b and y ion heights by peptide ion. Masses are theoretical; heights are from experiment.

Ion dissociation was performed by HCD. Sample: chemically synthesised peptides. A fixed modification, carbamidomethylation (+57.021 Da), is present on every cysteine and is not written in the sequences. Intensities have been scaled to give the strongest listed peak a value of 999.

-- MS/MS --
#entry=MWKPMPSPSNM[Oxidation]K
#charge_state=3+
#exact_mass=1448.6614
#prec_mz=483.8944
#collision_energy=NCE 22
m/z	intensidade	atribuição
147.113	111	y1
296.642	444	y5^2
318.127	111	b2
386.188	55	b6^2
388.684	333	y7^2
429.704	500	b7^2
478.230	833	b8^2
495.223	55	y4
502.731	111	y9^2
566.778	555	y10^2
592.276	999	y5
659.818	888	y11^2
674.315	222	b5
679.308	166	y6
776.361	222	y7
858.400	111	b7
1004.454	222	y9

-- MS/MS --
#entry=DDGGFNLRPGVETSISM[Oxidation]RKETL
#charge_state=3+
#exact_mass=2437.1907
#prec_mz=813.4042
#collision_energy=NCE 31
m/z	intensidade	atribuição
132.102	184	y1
231.061	999	b2
233.150	387	y2
288.083	408	b3
345.104	877	b4
440.731	184	y7^2
490.287	122	y4
492.173	122	b5
497.273	122	y8^2
540.790	204	y9^2
591.313	367	y10^2
629.297	163	b12^2
646.388	163	y5
782.406	489	y14^2
793.424	184	y6
860.457	347	y15^2
875.401	714	b8
880.456	958	y7
916.999	347	y16^2
974.020	816	y17^2
993.540	285	y8
1039.010	387	b19^2
1047.554	306	y18^2
1076.065	163	y19^2
1080.572	326	y9
1104.576	469	y20^2
1128.543	265	b11
1181.620	306	y10
1257.586	245	b12

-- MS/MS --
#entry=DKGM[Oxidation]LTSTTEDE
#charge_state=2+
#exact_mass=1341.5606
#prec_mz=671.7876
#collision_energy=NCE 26
m/z	intensidade	atribuição
148.060	470	y1
244.129	60	b2
263.087	999	y2
392.130	160	y3
448.186	160	b4
493.178	140	y4
540.747	30	b10^2
561.270	320	b5
594.225	80	y5
598.261	120	b11^2
662.318	559	b6
681.257	140	y6
749.350	150	b7
782.305	120	y7
850.398	210	b8
895.389	60	y8
951.445	230	b9
1080.488	400	b10
1195.515	200	b11

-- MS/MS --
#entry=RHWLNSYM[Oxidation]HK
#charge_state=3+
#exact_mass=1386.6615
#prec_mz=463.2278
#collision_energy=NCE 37
m/z	intensidade	atribuição
147.113	130	y1
147.587	90	b2^2
240.627	430	b3^2
284.172	310	y2
294.167	999	b2
297.169	60	b4^2
341.155	10	y5^2
354.190	70	b5^2
397.706	50	b6^2
431.207	90	y3
480.247	619	b3
593.331	110	b4
594.270	30	y4
681.302	80	y5
707.374	60	b5
794.406	40	b6
795.345	70	y6
957.469	20	b7

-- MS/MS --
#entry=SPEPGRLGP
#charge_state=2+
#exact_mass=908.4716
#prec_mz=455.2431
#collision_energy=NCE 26
m/z	intensidade	atribuição
116.071	60	y1
173.092	80	y2
185.092	230	b2
298.679	80	y6^2
314.135	290	b3
411.727	210	y8^2
499.299	60	y5
596.352	999	y6
725.394	250	y7
794.416	40	b8

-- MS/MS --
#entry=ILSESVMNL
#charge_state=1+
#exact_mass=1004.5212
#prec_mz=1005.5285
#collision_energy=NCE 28
m/z	intensidade	atribuição
227.175	627	b2
246.145	490	y2
314.207	353	b3
377.185	685	y3
443.250	470	b4
476.254	176	y4
530.282	646	b5
563.286	313	y5
629.350	999	b6
760.391	431	b7
779.360	255	y7
874.434	470	b8

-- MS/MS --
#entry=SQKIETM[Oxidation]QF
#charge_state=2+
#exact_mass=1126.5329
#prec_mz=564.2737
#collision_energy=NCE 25
m/z	intensidade	atribuição
166.086	440	y1
216.098	999	b2
294.145	689	y2
344.193	290	b3
417.705	390	b7^2
441.180	270	y3
457.277	539	b4
481.734	689	b8^2
520.758	50	y8^2
542.228	549	y4
586.320	939	b5
671.271	110	y5
687.367	340	b6
784.355	260	y6
834.403	949	b7
912.450	939	y7
962.461	490	b8

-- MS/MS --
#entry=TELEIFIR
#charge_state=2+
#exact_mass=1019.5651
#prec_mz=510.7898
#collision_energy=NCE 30
m/z	intensidade	atribuição
175.119	90	y1
231.098	649	b2
288.203	40	y2
344.182	70	b3
395.745	20	y6^2
435.271	190	y3
473.224	40	b4
548.355	380	y4
677.398	490	y5
790.482	999	y6
919.525	60	y7

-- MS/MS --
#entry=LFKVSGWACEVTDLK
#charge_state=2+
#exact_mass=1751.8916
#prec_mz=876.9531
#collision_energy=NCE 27
m/z	intensidade	atribuição
147.113	260	y1
260.197	380	y2
261.160	110	b2
389.255	160	b3
476.271	160	y4
488.323	569	b4
575.355	210	b5
746.877	689	y13^2
818.456	80	b7
820.411	250	y14^2
864.413	160	y7
889.493	60	b8
935.450	290	y8
1121.530	120	y9
1178.566	420	b10
1265.583	999	y11
1277.635	60	b11
1364.651	519	y12
1378.682	70	b12
1492.746	80	y13
1493.709	240	b13

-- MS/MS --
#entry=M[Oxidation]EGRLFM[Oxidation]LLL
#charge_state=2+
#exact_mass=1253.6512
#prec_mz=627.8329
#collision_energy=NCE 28
m/z	intensidade	atribuição
132.102	20	y1
245.186	110	y2
277.085	20	b2
375.684	30	b6^2
449.202	999	b7^2
490.208	20	b4
505.744	639	b8^2
562.286	70	b9^2
603.292	20	b5
750.360	70	b6
897.396	230	b7
978.581	30	y8
1010.480	430	b8
1123.564	40	b9